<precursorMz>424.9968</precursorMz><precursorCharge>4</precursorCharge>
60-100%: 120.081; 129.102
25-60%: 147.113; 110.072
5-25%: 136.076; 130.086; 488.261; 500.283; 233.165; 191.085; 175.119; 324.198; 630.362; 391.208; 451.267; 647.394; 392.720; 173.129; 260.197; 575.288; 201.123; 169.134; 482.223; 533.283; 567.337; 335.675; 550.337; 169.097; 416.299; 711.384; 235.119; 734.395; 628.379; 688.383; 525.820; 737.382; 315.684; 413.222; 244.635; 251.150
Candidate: FLKEEPHKLDSLLK
Confidence: 90%
Calculated monoisotopic mass: 1695.9560 Da | Precursor error: +1.3 ppm | Explained intensity: 47% | Organism: Homo sapiens | Residues whose order the peaks leave open: F1-E5, P6-D10, S11-L12
Matched peaks:
  120.081 imm. F
  129.102 y1-H2O+
  147.113 y1+
  110.072 imm. H
  130.086 y1-NH3+
  500.283 b4-H2O+
  233.165 a2+
  260.197 y2+
  525.820 y9++
  413.222 b10+++

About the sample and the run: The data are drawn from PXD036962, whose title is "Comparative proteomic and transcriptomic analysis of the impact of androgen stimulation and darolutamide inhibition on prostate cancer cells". Organism: Homo sapiens. Sample conditions: strain: VCaP; material: prostate cancer cell line. Proteolysis was carried out with trypsin. The measurements used Q Exactive Plus as the mass spectrometer and HCD for fragmentation.